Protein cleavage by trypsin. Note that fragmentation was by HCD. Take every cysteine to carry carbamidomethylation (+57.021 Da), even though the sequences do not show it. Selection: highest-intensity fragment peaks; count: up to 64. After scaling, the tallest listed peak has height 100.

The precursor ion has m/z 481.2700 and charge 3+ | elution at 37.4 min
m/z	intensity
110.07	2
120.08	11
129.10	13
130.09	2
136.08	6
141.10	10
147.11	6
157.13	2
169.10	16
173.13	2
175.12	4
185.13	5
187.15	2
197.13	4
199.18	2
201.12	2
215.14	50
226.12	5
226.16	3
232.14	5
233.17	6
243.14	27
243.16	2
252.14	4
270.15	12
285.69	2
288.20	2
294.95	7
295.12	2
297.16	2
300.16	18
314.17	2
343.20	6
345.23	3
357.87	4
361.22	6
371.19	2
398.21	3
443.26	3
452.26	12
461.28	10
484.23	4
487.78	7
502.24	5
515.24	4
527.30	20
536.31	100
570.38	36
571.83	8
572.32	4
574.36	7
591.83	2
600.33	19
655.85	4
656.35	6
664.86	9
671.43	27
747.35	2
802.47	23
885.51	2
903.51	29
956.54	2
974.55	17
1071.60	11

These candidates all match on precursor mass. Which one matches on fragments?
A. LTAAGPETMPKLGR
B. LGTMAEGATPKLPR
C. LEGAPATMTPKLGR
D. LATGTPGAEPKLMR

LEGAPATMTPKLGR (C). Compare the matched b and y ions: 8 for A, 2 for B, 19 for C and 4 for D.

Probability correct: 99%
Annotated peaks: 141.10 -> internal-AP-CO, 169.10 -> internal-AP, 175.12 -> y1, 215.14 -> a2, 226.12 -> internal-GAP, 226.16 -> internal-PK, 232.14 -> y2, 243.14 -> b2, 252.14 -> internal-PAT-H2O, 270.15 -> internal-PAT, 285.69 -> y5++, 297.16 -> internal-GAPA, 300.16 -> b3, 343.20 -> a4, 345.23 -> y3, 371.19 -> b4, 443.26 -> y8-H2O++, 452.26 -> y8++, 487.78 -> y9++, 502.24 -> internal-PATMT, 527.30 -> y10-H2O++, 536.31 -> y10++, 570.38 -> y5, 571.83 -> y11++, 600.33 -> y12++, 655.85 -> y13-H2O++, 656.35 -> y13-H2O++ isotope, 664.86 -> y13++, 671.43 -> y6, 802.47 -> y7, 885.51 -> y8-H2O, 903.51 -> y8, 956.54 -> y9-H2O, 974.55 -> y9, 1071.60 -> y10